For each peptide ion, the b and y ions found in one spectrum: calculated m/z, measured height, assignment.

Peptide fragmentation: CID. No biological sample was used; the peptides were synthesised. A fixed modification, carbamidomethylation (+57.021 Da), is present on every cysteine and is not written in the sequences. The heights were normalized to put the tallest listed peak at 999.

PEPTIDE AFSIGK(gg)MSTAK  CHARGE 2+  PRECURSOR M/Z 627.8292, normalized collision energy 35
218.150 ... 40 = y2+
219.113 ... 90 = b2+
306.145 ... 120 = b3+
319.198 ... 90 = y3+
390.208 ... 30 = y6++
406.230 ... 310 = y4+
419.229 ... 110 = b4+
425.218 ... 10 = b7++
468.734 ... 20 = b8++
475.260 ... 160 = y8++
476.250 ... 30 = b5+
519.258 ... 879 = b9++
537.270 ... 330 = y5+
554.776 ... 30 = b10++
592.311 ... 170 = y10++
718.388 ... 140 = b6+
779.408 ... 170 = y6+
836.429 ... 999 = y7+
849.429 ... 140 = b7+
936.461 ... 80 = b8+
949.514 ... 220 = y8+
1036.546 ... 290 = y9+
1037.508 ... 110 = b9+
1108.546 ... 90 = b10+

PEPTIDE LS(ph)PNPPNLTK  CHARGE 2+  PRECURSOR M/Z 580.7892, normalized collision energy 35
248.160 ... 60 = y2+
281.090 ... 410 = b2+
335.200 ... 10 = y6++
361.245 ... 80 = y3+
378.142 ... 40 = b3+
392.222 ... 20 = y7++
440.748 ... 939 = y8++
475.287 ... 100 = y4+
492.185 ... 519 = b4+
524.247 ... 310 = y9++
572.340 ... 400 = y5+
589.238 ... 10 = b5+
669.393 ... 999 = y6+
686.291 ... 20 = b6+
783.436 ... 100 = y7+
800.334 ... 40 = b7+
880.489 ... 719 = y8+
913.418 ... 40 = b8+
1014.466 ... 40 = b9+
1047.487 ... 10 = y9+

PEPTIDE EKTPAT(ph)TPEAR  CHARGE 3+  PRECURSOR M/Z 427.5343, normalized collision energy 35
129.576 ... 40 = b2++
175.119 ... 40 = y1+
228.626 ... 40 = b4++
236.629 ... 989 = y4++
246.156 ... 150 = y2+
258.145 ... 20 = b2+
359.193 ... 30 = b3+
375.199 ... 140 = y3+
377.660 ... 500 = y6++
405.176 ... 160 = b7++
413.179 ... 310 = y7++
453.702 ... 20 = b8++
456.245 ... 20 = b4+
461.705 ... 719 = y8++
472.251 ... 999 = y4+
512.229 ... 490 = y9++
518.223 ... 40 = b9++
527.282 ... 90 = b5+
553.742 ... 30 = b10++
573.299 ... 10 = y5+
576.276 ... 50 = y10++
754.313 ... 40 = y6+

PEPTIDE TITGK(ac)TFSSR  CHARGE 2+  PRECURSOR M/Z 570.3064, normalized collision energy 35
175.119 ... 10 = y1+
215.139 ... 150 = b2+
262.151 ... 50 = y2+
316.187 ... 60 = b3+
349.183 ... 100 = y3+
373.208 ... 10 = b4+
384.206 ... 20 = y6++
412.717 ... 20 = y7++
463.241 ... 809 = y8++
496.251 ... 120 = y4+
519.783 ... 20 = y9++
543.314 ... 70 = b5+
597.299 ... 230 = y5+
644.361 ... 40 = b6+
767.405 ... 50 = y6+
791.430 ... 40 = b7+
824.426 ... 220 = y7+
878.462 ... 30 = b8+
925.474 ... 999 = y8+
965.494 ... 20 = b9+

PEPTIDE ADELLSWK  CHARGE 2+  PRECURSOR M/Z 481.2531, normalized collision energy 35
147.113 ... 30 = y1+
187.071 ... 300 = b2+
316.114 ... 230 = b3+
333.192 ... 150 = y2+
388.221 ... 30 = y6++
420.224 ... 999 = y3+
429.198 ... 310 = b4+
445.735 ... 30 = y7++
533.308 ... 849 = y4+
542.282 ... 400 = b5+
629.314 ... 70 = b6+
646.392 ... 430 = y5+
775.435 ... 659 = y6+
815.393 ... 40 = b7+
890.462 ... 70 = y7+

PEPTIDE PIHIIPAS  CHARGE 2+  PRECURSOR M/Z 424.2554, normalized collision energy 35
177.087 ... 10 = y2+
274.140 ... 899 = y3+
336.216 ... 110 = b6++
348.203 ... 20 = b3+
371.734 ... 470 = b7++
387.224 ... 100 = y4+
461.287 ... 180 = b4+
574.371 ... 999 = b5+
671.424 ... 10 = b6+
742.461 ... 200 = b7+

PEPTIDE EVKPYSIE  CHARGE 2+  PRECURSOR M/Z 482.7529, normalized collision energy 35
148.060 ... 999 = y1+
229.118 ... 71 = b2+
261.145 ... 464 = y2+
348.177 ... 178 = y3+
357.213 ... 36 = b3+
368.697 ... 71 = y6++
409.226 ... 143 = b7++
418.232 ... 36 = y7++
454.266 ... 178 = b4+
608.293 ... 214 = y5+
617.329 ... 36 = b5+
704.361 ... 107 = b6+
736.388 ... 285 = y6+
817.445 ... 392 = b7+

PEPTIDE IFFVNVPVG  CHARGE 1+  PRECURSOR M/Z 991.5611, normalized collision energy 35
507.297 ... 20 = b4+
621.340 ... 80 = b5+
720.408 ... 999 = b6+
731.409 ... 20 = y7+
817.461 ... 20 = b7+
916.529 ... 180 = b8+

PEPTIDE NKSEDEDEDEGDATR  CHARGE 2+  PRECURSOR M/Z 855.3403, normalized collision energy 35
243.145 ... 30 = b2+
276.167 ... 20 = y2+
330.177 ... 40 = b3+
347.204 ... 230 = y3+
459.220 ... 40 = b4+
462.231 ... 40 = y4+
519.252 ... 260 = y5+
574.247 ... 270 = b5+
648.295 ... 659 = y6+
703.289 ... 110 = b6+
734.271 ... 30 = y13++
763.322 ... 280 = y7+
798.319 ... 320 = y14++
818.316 ... 270 = b7+
892.364 ... 490 = y8+
947.359 ... 110 = b8+
1007.391 ... 330 = y9+
1062.386 ... 390 = b9+
1136.434 ... 799 = y10+
1191.428 ... 90 = b10+
1248.450 ... 10 = b11+
1251.461 ... 320 = y11+
1363.477 ... 330 = b12+
1380.503 ... 280 = y12+
1467.535 ... 999 = y13+
1535.562 ... 30 = b14+

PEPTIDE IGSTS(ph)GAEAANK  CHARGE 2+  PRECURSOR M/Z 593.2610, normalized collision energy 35
171.113 ... 40 = b2+
258.145 ... 160 = b3+
261.156 ... 290 = y2+
332.193 ... 370 = y3+
359.193 ... 60 = b4+
403.230 ... 729 = y4+
414.168 ... 20 = y8++
464.692 ... 40 = y9++
508.208 ... 400 = y10++
526.191 ... 999 = b5+
532.273 ... 460 = y5+
536.719 ... 170 = y11++
583.212 ... 10 = b6+
603.310 ... 100 = y6+
654.249 ... 30 = b7+
660.331 ... 629 = y7+
783.292 ... 160 = b8+
827.329 ... 320 = y8+
854.329 ... 130 = b9+
925.366 ... 140 = b10+
928.377 ... 140 = y9+
1015.409 ... 130 = y10+
1039.409 ... 90 = b11+
1072.431 ... 200 = y11+